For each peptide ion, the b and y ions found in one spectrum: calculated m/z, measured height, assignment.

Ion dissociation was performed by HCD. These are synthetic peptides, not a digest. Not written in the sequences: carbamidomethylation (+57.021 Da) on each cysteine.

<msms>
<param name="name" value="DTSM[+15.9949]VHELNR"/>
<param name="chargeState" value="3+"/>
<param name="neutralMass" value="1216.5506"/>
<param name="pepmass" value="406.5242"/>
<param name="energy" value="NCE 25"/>
<peak_mz>175.12 217.08 289.16 304.11 334.68 384.21 402.25 457.73 501.25 531.29 551.77 668.35 767.42 914.45</peak_mz>
<abundance>29 108 30 3 122 109 69 153 999 141 88 156 75 3</abundance>
<ann>"y1" "b2" "y2" "b3" "y5++" "y6++" "y3" "y7++" "y8++" "y4" "y9++" "y5" "y6" "y7"</ann>
</msms>

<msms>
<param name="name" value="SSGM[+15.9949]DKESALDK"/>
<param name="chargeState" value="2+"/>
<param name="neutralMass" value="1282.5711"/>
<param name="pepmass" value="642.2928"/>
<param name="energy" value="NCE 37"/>
<peak_mz>147.11 175.07 232.09 262.14 533.29 662.34 790.43 905.46</peak_mz>
<abundance>999 126 140 908 213 211 175 126</abundance>
<ann>"y1" "b2" "b3" "y2" "y5" "y6" "y7" "y8"</ann>
</msms>

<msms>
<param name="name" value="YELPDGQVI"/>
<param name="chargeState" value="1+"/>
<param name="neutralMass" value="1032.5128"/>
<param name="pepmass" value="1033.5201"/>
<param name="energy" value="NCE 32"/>
<peak_mz>132.10 231.17 293.11 406.20 628.33 741.41 803.36 902.43</peak_mz>
<abundance>65 118 993 190 999 241 192 90</abundance>
<ann>"y1" "y2" "b2" "b3" "y6" "y7" "b7" "b8"</ann>
</msms>

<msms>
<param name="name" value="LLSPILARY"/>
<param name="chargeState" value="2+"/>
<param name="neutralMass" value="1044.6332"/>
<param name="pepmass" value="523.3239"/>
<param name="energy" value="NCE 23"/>
<peak_mz>182.08 227.18 314.21 318.20 338.18 366.72 409.22 410.24 411.26 432.79 466.78 522.30 524.34 635.39 637.43 708.47 732.44 819.47 864.57 932.56</peak_mz>
<abundance>13 474 297 17 13 379 54 747 15 19 14 73 16 50 14 5 581 999 6 58</abundance>
<ann>"y1" "b2" "b3" "y5++" "y2" "y6++" "y3" "y7++" "b4" "b8++" "y8++" "y4" "b5" "y5" "b6" "b7" "y6" "y7" "b8" "y8"</ann>
</msms>

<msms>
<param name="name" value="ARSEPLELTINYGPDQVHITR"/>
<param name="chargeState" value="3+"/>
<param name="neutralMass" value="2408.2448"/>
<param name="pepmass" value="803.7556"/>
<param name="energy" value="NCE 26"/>
<peak_mz>175.12 276.17 389.25 392.20 444.22 448.75 483.26 499.27 511.77 526.31 593.30 612.83 625.38 650.33 654.36 694.36 706.87 753.44 783.40 896.48 965.52 997.53 1022.54 1110.62 1185.60 1224.66 1299.64 1387.72 1444.74</peak_mz>
<abundance>220 150 210 75 107 181 391 319 462 309 207 78 115 196 131 144 131 126 499 330 714 611 999 320 340 276 528 174 86</abundance>
<ann>"y1" "y2" "y3" "b7++" "b4" "b8++" "y8++" "b9++" "y9++" "y4" "y10++" "b11++" "y5" "y11++" "b6" "b12++" "y12++" "y6" "b7" "b8" "y8" "b9" "y9" "b10" "y10" "b11" "y11" "b12" "b13"</ann>
</msms>